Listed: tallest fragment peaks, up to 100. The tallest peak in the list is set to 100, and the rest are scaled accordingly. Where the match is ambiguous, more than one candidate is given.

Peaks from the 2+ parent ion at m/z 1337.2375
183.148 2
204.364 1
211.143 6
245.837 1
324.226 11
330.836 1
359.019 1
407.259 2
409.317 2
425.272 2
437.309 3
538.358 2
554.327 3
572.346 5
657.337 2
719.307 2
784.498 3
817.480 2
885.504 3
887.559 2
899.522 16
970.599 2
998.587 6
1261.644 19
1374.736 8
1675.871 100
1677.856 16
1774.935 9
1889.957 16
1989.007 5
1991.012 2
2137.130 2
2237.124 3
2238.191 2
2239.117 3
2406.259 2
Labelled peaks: 1261.64: y12, 1374.74: y13, 1675.87: y16, 1774.94: y17, 1889.96: y18, 1989.01: y19, 2237.12: y21, 211.14: b2, 324.23: b3, 437.31: b4, 538.36: b5, 784.50: b7, 899.52: b8, 998.59: b9, 183.15: a2, 409.32: a4, 425.27: PLIT internal
Best candidate: IPLITFVDVPGFLPGTAQEYGGIIR
Match probability: 0.90
Calculated monoisotopic mass: 2672.4578 Da
Explained intensity: 80%

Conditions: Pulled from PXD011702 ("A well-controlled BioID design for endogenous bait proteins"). Taxon: Homo sapiens. Sample conditions: strain: HCT116; material: cells; treatment: doxorubicin and biotin; dose: doxorubicin 1 µM; biotin 50 µM; time: 24 h; medium: McCoy's 5A with dialyzed FBS; extract: streptavidin enrichment of biotinylated proteins. Cleavage enzyme: trypsin. Acquisition instrument: Q Exactive. Multiply charged fragments may be listed at their singly charged m/z, since the data were charge-deconvoluted.